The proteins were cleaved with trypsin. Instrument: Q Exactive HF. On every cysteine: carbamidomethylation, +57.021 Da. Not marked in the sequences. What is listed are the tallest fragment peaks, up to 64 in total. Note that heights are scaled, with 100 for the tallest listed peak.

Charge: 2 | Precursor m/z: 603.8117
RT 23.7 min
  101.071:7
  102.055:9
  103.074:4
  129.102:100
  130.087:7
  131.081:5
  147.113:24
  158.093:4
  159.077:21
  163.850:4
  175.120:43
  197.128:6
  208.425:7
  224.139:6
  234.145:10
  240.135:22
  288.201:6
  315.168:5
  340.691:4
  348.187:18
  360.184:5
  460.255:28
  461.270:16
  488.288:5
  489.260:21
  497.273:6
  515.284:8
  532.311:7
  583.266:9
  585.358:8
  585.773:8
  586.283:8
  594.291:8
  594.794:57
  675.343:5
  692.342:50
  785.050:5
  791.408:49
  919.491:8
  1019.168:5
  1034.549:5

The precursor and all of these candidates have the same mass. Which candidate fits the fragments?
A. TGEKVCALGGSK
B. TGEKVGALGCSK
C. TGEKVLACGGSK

Select A (TGEKVCALGGSK). Tally of matched b and y ions: 11 for A, 8 for B and 9 for C.

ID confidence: 0.99
Annotated peaks: 102.055 (immonium E), 129.102 (y1-18), 130.087 (y1-17), 131.081 (a2), 147.113 (y1), 159.077 (b2), 234.145 (y2), 315.168 (internal GEK), 348.187 (y4), 460.255 (y9^2+), 461.270 (y5), 497.273 (b5-18), 515.284 (b5), 532.311 (y6), 692.342 (y7), 791.408 (y8), 919.491 (y9)